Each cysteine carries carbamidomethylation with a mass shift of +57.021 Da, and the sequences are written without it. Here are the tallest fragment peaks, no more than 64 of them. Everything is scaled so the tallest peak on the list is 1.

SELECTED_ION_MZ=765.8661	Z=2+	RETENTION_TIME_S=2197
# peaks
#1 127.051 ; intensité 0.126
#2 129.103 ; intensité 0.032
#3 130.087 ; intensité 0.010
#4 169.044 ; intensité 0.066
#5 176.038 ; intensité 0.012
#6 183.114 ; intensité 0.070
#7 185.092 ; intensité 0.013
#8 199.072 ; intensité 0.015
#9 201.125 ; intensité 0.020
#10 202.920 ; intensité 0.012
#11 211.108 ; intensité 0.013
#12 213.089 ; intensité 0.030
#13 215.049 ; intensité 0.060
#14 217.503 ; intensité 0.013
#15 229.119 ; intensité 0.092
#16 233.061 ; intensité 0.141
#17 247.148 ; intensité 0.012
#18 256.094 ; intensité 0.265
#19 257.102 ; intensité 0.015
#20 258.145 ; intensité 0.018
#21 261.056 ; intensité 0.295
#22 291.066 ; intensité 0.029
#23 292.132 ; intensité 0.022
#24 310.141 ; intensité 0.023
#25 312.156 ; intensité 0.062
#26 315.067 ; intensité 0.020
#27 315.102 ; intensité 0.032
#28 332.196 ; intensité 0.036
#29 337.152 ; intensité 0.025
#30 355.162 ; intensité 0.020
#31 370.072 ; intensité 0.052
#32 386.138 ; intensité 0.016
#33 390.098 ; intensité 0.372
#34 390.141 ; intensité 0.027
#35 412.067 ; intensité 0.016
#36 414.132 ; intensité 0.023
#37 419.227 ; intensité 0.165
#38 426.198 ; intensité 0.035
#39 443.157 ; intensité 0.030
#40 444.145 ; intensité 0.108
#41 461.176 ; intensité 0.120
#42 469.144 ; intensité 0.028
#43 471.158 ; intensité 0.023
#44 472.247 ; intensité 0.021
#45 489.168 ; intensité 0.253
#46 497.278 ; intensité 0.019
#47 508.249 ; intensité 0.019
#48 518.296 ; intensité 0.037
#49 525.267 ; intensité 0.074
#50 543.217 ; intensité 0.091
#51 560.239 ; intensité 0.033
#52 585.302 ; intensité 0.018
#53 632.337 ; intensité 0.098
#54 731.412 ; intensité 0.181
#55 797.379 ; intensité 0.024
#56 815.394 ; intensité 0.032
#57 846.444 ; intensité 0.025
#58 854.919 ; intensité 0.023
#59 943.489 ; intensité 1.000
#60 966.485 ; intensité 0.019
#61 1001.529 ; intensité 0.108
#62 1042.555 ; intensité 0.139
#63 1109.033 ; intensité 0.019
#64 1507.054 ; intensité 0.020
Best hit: (carb)-GCEVVPDVNVSGQK (99%)
Modifications: carbamylation on the N-terminus | Formula: C62H103N19O24S | Theoretical neutral mass: 1529.7144 Da | Mass error: +2.1 ppm | Intensity explained: 49% | Bond coverage: 8 of 13 | Source protein: Fermitin family homolog 3 (FERMT3, Q86UX7) | Taxon: Homo sapiens | Order taken from the database: G1-V4, G12-K14
Fragment assignments: y3 +GQK at 332.20; y4 +S at 419.23; y5 +V at 518.30; y6 +N at 632.34; y7 +V at 731.41; y8 +D at 846.44; y9 +P at 943.49; y9++ at 472.25; y10 +V at 1042.56; b4 at 489.17; y1-H2O at 129.10; y1-NH3 at 130.09; y2-NH3 at 258.15; b4-H2O at 471.16; internal-PD-CO at 185.09; internal-EV-CO at 201.13; internal-EV-H2O at 211.11; internal-PD at 213.09; internal-EV at 229.12; internal-VPD at 312.16; internal-PDVN at 426.20; internal-PDVNV at 525.27

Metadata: The biological source of the sample is Homo sapiens. The protein sample was treated with trypsin for digestion. The fragments were produced by HCD.